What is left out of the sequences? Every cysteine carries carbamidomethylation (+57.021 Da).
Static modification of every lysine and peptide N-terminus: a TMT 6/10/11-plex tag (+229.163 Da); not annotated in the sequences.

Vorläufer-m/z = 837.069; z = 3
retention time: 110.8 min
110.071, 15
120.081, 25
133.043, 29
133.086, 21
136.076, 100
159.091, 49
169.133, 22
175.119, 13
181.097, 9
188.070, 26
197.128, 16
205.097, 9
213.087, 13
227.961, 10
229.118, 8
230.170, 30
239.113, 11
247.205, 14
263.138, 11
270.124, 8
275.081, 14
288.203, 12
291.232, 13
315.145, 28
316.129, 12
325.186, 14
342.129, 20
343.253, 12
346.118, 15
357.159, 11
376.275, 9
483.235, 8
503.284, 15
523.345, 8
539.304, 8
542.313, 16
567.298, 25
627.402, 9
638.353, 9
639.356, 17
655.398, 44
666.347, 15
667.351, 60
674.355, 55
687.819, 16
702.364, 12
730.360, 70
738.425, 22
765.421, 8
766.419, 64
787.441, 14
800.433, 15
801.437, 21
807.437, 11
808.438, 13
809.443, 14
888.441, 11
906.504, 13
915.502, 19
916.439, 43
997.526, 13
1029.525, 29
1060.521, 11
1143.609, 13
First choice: SSYYWLCNALGIYCPVQW
How sure: highly likely, 85%
Mods: only the fixed ones
Theoretical neutral mass: 2508.1809 Da
Matched intensity: 37%
Backbone bonds with an ion: 5 of 17
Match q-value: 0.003
From protein: Probable glutamine--tRNA ligase (GlnRS, Q9Y105)
Protein positions: 468-485
Cleavage: one end was not made by the enzyme
Peak labels:
immonium C(cam): 133.043
immonium Y: 136.076
immonium W: 159.091
y(1): 205.097
cleaved tag: 230.170
y(2)-H2O: 315.145
y(2)-NH3: 316.129
internal-PVQ: 325.186
internal-CNA: 346.118
internal-CPV: 357.159
a(3): 539.304
b(3): 567.298
a(4): 702.364
b(4): 730.360
a(5): 888.441
b(5): 916.439
b(6): 1029.525

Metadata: The sample was prepared from Drosophila melanogaster. The digesting enzyme was trypsin. Setup: Orbitrap Fusion, HCD.